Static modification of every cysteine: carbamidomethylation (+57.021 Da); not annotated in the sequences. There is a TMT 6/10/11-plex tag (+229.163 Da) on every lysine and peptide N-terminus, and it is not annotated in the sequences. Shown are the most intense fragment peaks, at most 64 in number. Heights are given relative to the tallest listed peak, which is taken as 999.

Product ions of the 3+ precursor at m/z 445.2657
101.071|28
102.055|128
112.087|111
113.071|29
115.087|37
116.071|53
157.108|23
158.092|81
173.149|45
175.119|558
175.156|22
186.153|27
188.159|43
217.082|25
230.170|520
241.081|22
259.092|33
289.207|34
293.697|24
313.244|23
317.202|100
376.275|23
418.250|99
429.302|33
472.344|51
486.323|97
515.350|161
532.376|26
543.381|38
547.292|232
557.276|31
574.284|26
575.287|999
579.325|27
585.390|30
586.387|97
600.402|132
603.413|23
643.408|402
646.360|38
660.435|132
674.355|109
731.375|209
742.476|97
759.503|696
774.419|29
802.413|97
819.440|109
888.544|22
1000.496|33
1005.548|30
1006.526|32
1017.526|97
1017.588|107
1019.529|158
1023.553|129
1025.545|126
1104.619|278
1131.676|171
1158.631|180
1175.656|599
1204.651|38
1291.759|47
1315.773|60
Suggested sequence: SEEVGAKR
Posterior probability: 0.99
Chemical formula: C51[13C]8H102N14[15N]2O18; Theoretical neutral mass: 1332.7767 Da; Bond coverage: 7 of 7; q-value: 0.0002; Protein's organism: Staphylococcus aureus; Precursor neutral mass: 1332.775 Da; Residues the ladder does not order: none
Fragment ions:
175.12 y(1)
532.38 y(2)
603.41 y(3)
660.44 y(4)
759.50 y(5)
888.54 y(6)
1017.59 y(7)
317.20 b(1)
575.29 b(3)
674.36 b(4)
731.38 b(5)
802.41 b(6)
157.11 y(1)-H2O
158.09 y(1)-NH3
515.35 y(2)-NH3
586.39 y(3)-NH3
293.70 y(3)-NH3++
643.41 y(4)-NH3
742.48 y(5)-NH3
557.28 b(3)-H2O
289.21 a(1)
418.25 a(2)
547.29 a(3)
646.36 a(4)
774.42 a(6)
241.08 internal-EE-H2O
259.09 internal-EE
429.30 internal-AK
486.32 internal-GAK
585.39 internal-VGAK
102.06 immonium E
112.09 immonium R-NH3
230.17 whole tag

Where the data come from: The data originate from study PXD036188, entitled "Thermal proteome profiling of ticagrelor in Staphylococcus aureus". Sample species: Staphylococcus aureus. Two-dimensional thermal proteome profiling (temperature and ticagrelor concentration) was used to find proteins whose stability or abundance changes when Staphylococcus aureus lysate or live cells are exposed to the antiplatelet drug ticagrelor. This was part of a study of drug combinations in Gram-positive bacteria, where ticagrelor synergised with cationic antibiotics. Experimental condition: tmt mix: ticagrelor doses and temperatures (2D thermal proteome profiling). Proteolytic enzyme: trypsin. The instrument was Q Exactive.